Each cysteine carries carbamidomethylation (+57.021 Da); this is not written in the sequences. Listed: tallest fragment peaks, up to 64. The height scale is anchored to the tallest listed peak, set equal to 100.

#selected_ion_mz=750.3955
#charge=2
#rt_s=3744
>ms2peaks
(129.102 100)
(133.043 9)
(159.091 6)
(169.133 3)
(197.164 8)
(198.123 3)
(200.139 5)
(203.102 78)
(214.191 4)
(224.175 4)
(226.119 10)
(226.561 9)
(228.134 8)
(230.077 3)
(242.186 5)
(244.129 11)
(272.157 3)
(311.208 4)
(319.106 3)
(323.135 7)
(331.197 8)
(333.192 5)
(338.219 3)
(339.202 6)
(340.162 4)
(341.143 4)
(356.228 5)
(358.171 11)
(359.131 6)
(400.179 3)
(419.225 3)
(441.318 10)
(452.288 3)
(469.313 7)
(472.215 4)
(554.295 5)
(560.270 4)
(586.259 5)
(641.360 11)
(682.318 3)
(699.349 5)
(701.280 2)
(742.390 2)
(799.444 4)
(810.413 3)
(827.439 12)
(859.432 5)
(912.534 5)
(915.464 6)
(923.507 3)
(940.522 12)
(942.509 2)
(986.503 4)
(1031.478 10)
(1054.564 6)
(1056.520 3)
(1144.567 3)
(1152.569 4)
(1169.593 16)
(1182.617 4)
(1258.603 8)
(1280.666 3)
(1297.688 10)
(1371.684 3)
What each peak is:
203.102	y2 +PS
331.197	y3 +K
560.270	y5 +ND
859.432	y7 +WI
1031.478	y9 +GD
1144.567	y10 +I
1258.603	y11 +N
1371.684	y12 +I
242.186	b2 +KI
356.228	b3 +N
469.313	b4 +I
641.360	b6 +GD
827.439	b7 +W
940.522	b8 +I
1054.564	b9 +N
1169.593	b10 +D
1297.688	b11 +K
224.175	b2-H2O
338.219	b3-H2O
339.202	b3-NH3
452.288	b4-NH3
810.413	b7-NH3
1152.569	b10-NH3
1280.666	b11-NH3
214.191	a2
441.318	a4
799.444	a7
912.534	a8
200.139	int IN-CO
228.134	int IN
230.077	int ND
244.129	int DK
358.171	int NDK
359.131	int GDW
400.179	int NIGD
472.215	int IGDW
159.091	Imm-W
Potential peptides:
#1 KINIGDWINDKPS (very high, 99%)
Calculated mass: 1498.7780 Da
Bonds covered: 10 of 12
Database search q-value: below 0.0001
From protein: ABC-type dipeptide transport system, periplasmic component (Ferpe_0409, H9UAK6)
Position in protein: 177-189
Organism: Fervidobacterium pennivorans
Measured neutral mass: 1498.776 Da
Order taken from the database: G5-D6, P12-S13

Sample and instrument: The sample was obtained from Fervidobacterium pennivorans DSM 9078. Proteins were extracted by bead-beating, briefly run into SDS-PAGE as a single band, alkylated and digested with trypsin. Peptides were analysed on an Orbitrap Exploris 480 in data-dependent mode and quantified by spectral counting. Sample details: strain: DSM 9078; genome: CP003260. The digestion used trypsin. MS instrument: Orbitrap Exploris 480.